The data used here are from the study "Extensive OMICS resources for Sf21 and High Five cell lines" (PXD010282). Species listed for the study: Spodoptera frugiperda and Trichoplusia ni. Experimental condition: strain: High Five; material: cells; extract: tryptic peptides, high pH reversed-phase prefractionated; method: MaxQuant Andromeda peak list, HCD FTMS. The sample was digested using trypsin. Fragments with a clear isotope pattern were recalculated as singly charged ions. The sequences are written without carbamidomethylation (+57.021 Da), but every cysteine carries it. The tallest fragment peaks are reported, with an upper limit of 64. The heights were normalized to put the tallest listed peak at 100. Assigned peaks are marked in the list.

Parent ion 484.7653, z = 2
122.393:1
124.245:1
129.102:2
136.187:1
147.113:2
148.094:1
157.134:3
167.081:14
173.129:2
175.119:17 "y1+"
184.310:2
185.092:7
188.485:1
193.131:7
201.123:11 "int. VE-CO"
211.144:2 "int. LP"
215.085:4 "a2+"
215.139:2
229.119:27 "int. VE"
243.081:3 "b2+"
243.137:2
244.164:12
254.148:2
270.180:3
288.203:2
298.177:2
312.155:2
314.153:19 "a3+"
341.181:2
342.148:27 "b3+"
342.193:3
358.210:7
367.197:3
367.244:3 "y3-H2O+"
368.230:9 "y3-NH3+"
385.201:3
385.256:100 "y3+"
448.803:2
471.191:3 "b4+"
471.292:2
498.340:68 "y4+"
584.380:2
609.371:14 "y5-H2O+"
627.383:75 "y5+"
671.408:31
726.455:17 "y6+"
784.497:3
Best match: (-17.03)-QMVELLPR
Match probability: 35%
Other possibilities: (-17.03)-QMVLELPR 30%; (-17.03)-QMVLEPLR 5%
The peaks leave doubt about the order of one residue pair.